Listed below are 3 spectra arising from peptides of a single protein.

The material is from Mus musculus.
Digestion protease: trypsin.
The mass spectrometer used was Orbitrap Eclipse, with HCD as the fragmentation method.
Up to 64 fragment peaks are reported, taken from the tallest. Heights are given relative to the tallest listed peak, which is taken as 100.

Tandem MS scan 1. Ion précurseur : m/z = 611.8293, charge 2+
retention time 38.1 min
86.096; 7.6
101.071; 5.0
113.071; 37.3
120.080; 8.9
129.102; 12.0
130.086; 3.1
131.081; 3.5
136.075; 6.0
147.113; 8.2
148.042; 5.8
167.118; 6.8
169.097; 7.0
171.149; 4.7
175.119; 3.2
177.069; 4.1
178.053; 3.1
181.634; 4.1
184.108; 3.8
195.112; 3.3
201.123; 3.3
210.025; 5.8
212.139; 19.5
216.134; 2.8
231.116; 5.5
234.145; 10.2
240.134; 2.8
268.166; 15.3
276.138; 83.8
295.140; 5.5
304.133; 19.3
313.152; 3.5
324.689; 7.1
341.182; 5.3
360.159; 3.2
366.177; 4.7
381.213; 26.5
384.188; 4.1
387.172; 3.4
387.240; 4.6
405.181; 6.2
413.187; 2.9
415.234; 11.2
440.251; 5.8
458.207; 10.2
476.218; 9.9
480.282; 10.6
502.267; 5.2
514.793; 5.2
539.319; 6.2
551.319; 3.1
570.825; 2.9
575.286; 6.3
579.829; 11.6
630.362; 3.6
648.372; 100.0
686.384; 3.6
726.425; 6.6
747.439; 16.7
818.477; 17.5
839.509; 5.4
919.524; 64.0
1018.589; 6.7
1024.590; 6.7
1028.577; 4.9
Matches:
1. [+57.0215]-M[+15.9949]VTAVPAVFSK 90%
Ions assigned:
- immonium F, 120.08
- y(1)-H2O+, 129.10
- y(1)-NH3+, 130.09
- y(1)+, 147.11
- int PA, 169.10
- a(1)+, 177.07
- int VT, 201.12
- y(2)-H2O+, 216.13
- y(2)+, 234.15
- b(2)-CH4SO+, 240.13
- int AVP, 268.17
- a(2)+, 276.14
- b(2)+, 304.13
- y(6)++, 324.69
- b(3)-CH4SO+, 341.18
- y(3)+, 381.21
- b(3)-H2O+, 387.17
- b(3)+, 405.18
- int PAVF, 415.23
- b(4)-H2O+, 458.21
- b(4)+, 476.22
- y(4)+, 480.28
- int PAVFS, 502.27
- y(5)+, 551.32
- b(5)+, 575.29
- precursor-CH4SO++, 579.83
- y(6)-H2O+, 630.36
- y(6)+, 648.37
- y(7)+, 747.44
- y(8)+, 818.48
- y(9)+, 919.52
- y(10)+, 1018.59

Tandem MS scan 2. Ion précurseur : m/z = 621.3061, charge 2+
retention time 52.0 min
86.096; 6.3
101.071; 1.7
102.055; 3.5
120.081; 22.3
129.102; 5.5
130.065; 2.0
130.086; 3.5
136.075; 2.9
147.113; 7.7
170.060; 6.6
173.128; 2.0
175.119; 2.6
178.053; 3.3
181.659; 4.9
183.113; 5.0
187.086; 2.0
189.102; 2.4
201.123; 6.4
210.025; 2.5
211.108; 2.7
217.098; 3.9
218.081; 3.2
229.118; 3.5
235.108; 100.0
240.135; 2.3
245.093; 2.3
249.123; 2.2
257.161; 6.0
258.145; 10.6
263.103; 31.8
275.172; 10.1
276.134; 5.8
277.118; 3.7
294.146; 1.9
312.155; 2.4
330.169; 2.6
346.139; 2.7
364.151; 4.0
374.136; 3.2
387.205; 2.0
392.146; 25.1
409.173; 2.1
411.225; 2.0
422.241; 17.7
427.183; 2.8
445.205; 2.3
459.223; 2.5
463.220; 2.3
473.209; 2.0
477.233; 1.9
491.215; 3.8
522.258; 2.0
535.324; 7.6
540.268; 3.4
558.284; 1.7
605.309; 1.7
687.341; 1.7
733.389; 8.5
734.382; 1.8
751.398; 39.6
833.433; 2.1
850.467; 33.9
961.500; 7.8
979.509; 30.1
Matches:
1. N[+0.9840]FEVESLFQK 98%
Ions assigned:
- immonium L/I, 86.10
- immonium Q, 101.07
- immonium E, 102.06
- immonium F, 120.08
- y(1)-H2O+, 129.10
- y(1)-NH3+, 130.09
- y(1)+, 147.11
- int SL-CO, 173.13
- int SL-H2O, 183.11
- int SL, 201.12
- int EV-H2O, 211.11
- int EV, 229.12
- a(2)+, 235.11
- b(2)-H2O+, 245.09
- int FE-CO, 249.12
- y(2)-H2O+, 257.16
- y(2)-NH3+, 258.15
- b(2)+, 263.10
- y(2)+, 275.17
- int FQ, 276.13
- int FE, 277.12
- int ESL-H2O, 312.16
- int ESL, 330.17
- a(3)+, 364.15
- b(3)-H2O+, 374.14
- b(3)+, 392.15
- y(3)+, 422.24
- a(4)+, 463.22
- int ESLF, 477.23
- b(4)+, 491.22
- y(4)+, 535.32
- y(6)-H2O+, 733.39
- y(6)+, 751.40
- y(7)+, 850.47
- y(8)-H2O+, 961.50
- y(8)+, 979.51

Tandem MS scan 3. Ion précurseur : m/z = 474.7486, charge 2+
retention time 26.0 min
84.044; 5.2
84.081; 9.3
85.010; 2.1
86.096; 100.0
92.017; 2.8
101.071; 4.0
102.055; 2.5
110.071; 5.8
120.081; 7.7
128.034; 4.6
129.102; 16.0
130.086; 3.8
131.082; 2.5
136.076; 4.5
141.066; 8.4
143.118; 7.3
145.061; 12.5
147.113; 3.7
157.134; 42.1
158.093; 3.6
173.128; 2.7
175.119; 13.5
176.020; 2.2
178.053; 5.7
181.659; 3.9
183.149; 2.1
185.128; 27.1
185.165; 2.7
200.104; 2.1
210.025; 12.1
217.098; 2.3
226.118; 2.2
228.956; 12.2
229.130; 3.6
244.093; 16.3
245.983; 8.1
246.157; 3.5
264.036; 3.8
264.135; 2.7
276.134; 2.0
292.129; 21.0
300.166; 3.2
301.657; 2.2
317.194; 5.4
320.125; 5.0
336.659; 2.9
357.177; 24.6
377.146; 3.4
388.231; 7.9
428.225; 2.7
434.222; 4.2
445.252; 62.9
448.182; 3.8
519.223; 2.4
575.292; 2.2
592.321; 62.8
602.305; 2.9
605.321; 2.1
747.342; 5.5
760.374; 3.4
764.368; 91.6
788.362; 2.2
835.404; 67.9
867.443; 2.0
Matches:
1. IAD[+57.0215]FGAAAR 90%
Ions assigned:
- immonium L/I, 86.10
- immonium F, 120.08
- a(2)+, 157.13
- y(1)-NH3+, 158.09
- y(1)+, 175.12
- b(2)+, 185.13
- int GAA, 200.10
- y(2)-NH3+, 229.13
- int AD[+57.0215], 244.09
- y(2)+, 246.16
- int FGA, 276.13
- int D[+57.0215]F-CO, 292.13
- y(3)-NH3+, 300.17
- y(3)+, 317.19
- int D[+57.0215]F, 320.13
- b(3)+, 357.18
- int D[+57.0215]FG, 377.15
- y(4)+, 388.23
- y(5)-NH3+, 428.23
- y(5)+, 445.25
- int AD[+57.0215]FG, 448.18
- y(6)-NH3+, 575.29
- y(6)+, 592.32
- y(7)-NH3+, 747.34
- y(7)+, 764.37
- y(8)+, 835.40

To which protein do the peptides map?
Mitogen-activated protein kinase kinase kinase 1 (Map3k1, P53349).

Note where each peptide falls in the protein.
NFEVESLFQK (377-386), MVTAVPAVFSK (822-832), IADFGAAAR (1367-1375).

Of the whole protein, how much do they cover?
Of 1493 residues, they cover 30 (2%).